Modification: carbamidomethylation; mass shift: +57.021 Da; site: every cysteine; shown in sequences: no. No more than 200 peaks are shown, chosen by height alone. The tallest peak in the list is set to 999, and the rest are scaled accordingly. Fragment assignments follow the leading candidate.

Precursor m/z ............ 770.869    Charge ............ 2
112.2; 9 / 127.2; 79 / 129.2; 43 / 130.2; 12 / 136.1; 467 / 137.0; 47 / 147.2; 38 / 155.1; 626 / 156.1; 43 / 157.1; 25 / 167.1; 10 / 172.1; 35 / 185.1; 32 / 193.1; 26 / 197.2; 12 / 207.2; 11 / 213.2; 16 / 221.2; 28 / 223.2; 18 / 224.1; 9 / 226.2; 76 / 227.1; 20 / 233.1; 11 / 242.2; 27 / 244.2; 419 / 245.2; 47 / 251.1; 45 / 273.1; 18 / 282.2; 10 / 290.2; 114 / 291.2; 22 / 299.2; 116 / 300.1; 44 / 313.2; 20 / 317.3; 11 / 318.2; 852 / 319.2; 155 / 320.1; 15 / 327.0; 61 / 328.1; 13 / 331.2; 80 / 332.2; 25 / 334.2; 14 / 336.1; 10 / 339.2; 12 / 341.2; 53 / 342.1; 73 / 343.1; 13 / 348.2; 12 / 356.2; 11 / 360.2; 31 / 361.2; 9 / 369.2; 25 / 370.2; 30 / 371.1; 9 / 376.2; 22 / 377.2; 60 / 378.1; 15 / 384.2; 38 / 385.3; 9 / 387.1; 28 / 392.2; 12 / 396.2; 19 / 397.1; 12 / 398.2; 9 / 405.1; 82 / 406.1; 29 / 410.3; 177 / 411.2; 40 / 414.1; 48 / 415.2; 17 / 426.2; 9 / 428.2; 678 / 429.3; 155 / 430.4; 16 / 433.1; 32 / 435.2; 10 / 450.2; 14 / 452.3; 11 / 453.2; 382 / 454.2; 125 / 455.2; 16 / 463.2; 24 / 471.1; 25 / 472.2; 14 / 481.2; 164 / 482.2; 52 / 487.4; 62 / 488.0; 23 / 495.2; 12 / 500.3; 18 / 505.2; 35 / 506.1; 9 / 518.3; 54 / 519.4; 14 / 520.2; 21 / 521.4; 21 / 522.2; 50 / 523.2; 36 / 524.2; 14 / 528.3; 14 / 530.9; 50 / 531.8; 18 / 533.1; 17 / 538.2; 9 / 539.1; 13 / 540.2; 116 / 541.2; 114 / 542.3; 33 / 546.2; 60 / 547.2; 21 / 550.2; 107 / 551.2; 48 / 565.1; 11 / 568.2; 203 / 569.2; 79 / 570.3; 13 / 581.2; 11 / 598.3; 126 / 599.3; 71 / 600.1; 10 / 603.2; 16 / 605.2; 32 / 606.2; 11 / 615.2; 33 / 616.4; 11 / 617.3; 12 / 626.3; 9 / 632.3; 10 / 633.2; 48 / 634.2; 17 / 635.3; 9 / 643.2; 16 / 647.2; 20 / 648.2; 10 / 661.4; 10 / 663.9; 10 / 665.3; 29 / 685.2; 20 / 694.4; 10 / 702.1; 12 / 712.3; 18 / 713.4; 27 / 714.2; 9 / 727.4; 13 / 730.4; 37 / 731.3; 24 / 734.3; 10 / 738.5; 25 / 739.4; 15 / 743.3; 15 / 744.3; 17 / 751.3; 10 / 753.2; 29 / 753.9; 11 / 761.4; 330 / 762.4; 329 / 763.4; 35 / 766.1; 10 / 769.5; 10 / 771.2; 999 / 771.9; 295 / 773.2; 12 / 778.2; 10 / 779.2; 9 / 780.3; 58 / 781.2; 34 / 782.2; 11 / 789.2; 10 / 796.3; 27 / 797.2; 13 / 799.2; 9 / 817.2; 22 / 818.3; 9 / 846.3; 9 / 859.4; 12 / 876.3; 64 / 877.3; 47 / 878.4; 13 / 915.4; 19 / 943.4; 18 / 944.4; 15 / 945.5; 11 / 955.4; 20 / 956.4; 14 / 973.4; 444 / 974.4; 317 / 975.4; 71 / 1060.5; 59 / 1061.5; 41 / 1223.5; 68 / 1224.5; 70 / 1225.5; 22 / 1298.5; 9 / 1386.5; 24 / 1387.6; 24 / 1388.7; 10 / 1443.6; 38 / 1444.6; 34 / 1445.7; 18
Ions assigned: 147.2 y(1), 244.2 y(2), 331.2 y(3), 428.2 y(4), 598.3 y(6), 761.4 y(7), 876.3 y(8), 973.4 y(9), 1060.5 y(10), 1223.5 y(11), 1386.5 y(12), 1443.6 y(13), 155.1 b(2), 318.2 b(3), 481.2 b(4), 568.2 b(5), 665.3 b(6), 780.3 b(7), 943.4 b(8), 129.2 y(1)-H2O, 226.2 y(2)-H2O, 313.2 y(3)-H2O, 410.3 y(4)-H2O, 955.4 y(9)-H2O, 463.2 b(4)-H2O, 550.2 b(5)-H2O, 127.2 a(2), 290.2 a(3), 453.2 a(4), 540.2 a(5), 915.4 a(8), 136.1 Imm-Y, 429.3 y(4) iso1, 482.2 b(4) iso1, 569.2 b(5) iso1, 781.2 b(7) iso1, 956.4 y(9)-H2O iso1, 974.4 y(9) iso1, 1061.5 y(10) iso1, 1387.6 y(12) iso1, 1444.6 y(13) iso1
Top candidate: PGYYSPDYGIPSPK (toss-up); else PGYYSPDYGLPSPK (toss-up)
These differ only by I and L, which have the same mass.
Observed mass: 1539.723 Da

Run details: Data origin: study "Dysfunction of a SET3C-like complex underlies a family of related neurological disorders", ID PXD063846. Sample origin: Mus musculus. Recorded for this sample: material: cells; treatment: bait: wild-type EGFP-ANKRD11. The proteins underwent trypsin digestion. MS2 fragmentation method: HCD. Low-resolution MS/MS; allow 0.5 m/z on fragment masses.